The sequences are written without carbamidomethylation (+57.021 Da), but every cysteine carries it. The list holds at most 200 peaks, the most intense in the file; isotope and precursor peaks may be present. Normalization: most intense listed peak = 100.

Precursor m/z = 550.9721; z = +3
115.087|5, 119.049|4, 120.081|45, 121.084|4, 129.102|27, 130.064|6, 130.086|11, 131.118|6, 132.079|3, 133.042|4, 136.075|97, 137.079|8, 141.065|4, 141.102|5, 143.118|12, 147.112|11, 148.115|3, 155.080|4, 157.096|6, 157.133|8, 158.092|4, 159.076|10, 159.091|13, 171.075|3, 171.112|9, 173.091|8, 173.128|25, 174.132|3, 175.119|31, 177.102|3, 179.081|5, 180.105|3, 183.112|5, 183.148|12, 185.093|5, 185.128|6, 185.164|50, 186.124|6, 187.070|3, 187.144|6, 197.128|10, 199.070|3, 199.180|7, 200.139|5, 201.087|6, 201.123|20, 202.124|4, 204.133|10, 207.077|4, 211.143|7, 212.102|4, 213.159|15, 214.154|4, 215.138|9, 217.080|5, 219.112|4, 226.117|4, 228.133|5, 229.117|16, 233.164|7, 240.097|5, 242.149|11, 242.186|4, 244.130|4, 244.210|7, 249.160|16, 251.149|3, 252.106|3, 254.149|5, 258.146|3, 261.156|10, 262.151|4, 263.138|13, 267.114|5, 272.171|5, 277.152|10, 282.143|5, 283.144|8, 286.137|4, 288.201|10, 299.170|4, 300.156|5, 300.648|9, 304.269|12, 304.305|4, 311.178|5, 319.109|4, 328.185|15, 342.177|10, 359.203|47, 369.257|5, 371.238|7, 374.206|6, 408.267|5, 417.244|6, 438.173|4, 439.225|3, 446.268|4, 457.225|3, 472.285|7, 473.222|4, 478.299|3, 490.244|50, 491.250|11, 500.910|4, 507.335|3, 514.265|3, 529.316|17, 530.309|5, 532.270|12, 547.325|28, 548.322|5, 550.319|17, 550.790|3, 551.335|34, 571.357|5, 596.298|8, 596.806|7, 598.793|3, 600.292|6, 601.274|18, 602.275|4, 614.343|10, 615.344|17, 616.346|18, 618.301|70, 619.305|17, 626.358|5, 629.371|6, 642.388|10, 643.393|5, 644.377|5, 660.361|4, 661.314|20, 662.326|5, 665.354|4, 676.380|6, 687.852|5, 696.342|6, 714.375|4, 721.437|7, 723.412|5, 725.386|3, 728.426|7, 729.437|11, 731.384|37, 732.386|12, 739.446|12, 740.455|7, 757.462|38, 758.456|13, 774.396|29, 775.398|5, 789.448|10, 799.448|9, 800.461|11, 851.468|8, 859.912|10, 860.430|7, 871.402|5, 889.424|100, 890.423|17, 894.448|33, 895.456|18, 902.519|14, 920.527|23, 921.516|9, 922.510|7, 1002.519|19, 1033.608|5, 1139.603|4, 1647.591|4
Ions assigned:
ion	m/z
y1+	175.119
y2+	262.151
y3+	359.203
y3++	180.105
y4+	490.244
y5+	618.301
y6+	731.384
y7+	894.448
b5+	547.325
b6+	644.377
b7+	757.462
b8+	920.527
b9+	1033.608
y1-NH3+	158.092
y3-NH3+	342.177
y4-NH3+	473.222
y5-H2O+	600.292
y5-NH3+	601.274
y5-H2O++	300.648
b3-H2O++	186.124
b5-H2O+	529.316
b6-H2O+	626.358
b7-H2O+	739.446
b8-H2O+	902.519
internal GT-H2O	141.065
internal LG-CO	143.118
internal PS-CO	157.096
internal GT	159.076
internal LG	171.112
internal PI-CO	183.148
internal PS	185.093
internal PI	211.143
internal LQ-CO	214.154
internal LQ	242.149
internal IY-CO	249.160
internal IY	277.152
internal PIY	374.206
immonium F	120.081
immonium Y	136.075
immonium F iso1	121.084
immonium Y iso1	137.079
y4+ iso1	491.250
y5-NH3+ iso1	602.275
y5+ iso1	619.305
y6+ iso1	732.386
b7-H2O+ iso1	740.455
y7+ iso1	895.456
First choice: KFLGTPIYLQMPSR [99%]
Monoisotopic mass: 1649.8963 Da | Matched intensity: 43% | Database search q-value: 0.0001 | Residues the ladder does not order: K1-T5
Likely also present: VLDLEDELR (2+), giving b2+ 213.159, y2+ 288.201, b3+ 328.185, y3+ 417.244, y4+ 532.270, y5+ 661.314, y6+ 774.396, y7+ 889.424

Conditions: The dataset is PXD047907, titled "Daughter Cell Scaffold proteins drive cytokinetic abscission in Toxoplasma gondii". Organism of origin: Toxoplasma gondii GT1. The study characterises Daughter Cell Scaffold proteins (DCS1, DCS2, PP2A-B2/DCS3) needed for cytokinetic abscission in Toxoplasma gondii tachyzoites. HA-tagged auxin-degradable strains and the parental Tir1 strain were used in anti-HA co-immunoprecipitations, with input and bound fractions analysed by mass spectrometry to find interacting partners. Conditions of this sample: material: tachyzoites. The digest was prepared with trypsin. The instrument in this experiment was Q Exactive.